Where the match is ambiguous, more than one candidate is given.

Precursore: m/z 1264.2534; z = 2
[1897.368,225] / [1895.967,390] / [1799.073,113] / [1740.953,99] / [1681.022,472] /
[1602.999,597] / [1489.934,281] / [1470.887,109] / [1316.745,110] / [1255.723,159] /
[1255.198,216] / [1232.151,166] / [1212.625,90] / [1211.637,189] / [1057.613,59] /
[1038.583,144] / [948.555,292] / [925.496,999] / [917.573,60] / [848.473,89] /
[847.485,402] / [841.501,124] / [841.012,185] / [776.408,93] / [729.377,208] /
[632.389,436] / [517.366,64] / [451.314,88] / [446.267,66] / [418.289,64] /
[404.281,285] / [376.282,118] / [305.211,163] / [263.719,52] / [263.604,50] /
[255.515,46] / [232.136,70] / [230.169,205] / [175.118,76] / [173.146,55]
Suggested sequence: (tmtpro)-VLDSGAPIK(tmtpro)IPVGPETLGR (near certain, 99%)
Mods: a TMTpro tag on the N-terminus and a TMTpro tag on K9
Calculated mass: 2526.5031 Da
Error: -4.3 ppm
Explained intensity: 67%
Bonds covered: 11 of 18
Source protein: ATP synthase F(1) complex subunit beta, mitochondrial (ATP5F1B, P06576)
Location: 125-143
Order not fixed by the main ion series: S4-A6, P7-I8, P11-V12, G13-E15, T16-L17
Annotated peaks: y1 175.118, y2 232.136, y4 446.267, y7 729.377, y9 925.496, y10 1038.583, y11 1470.887, y13 1681.022, y13++ 841.012, y16++ 948.555, b1 404.281, b2 517.366, b3 632.389, b6 847.485, b8 1057.613, b9 1489.934, b10 1602.999, a1 376.282, p-NH3++ 1255.723, whole tag 305.211

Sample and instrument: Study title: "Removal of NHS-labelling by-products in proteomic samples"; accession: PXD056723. Species in the dataset: Homo sapiens and Bos taurus. Sample details: strain: Expi293; material: cell line tryptic peptides; treatment: Tris quench. For digestion, trypsin was used. Instrument: Orbitrap Ascend; fragmentation: HCD.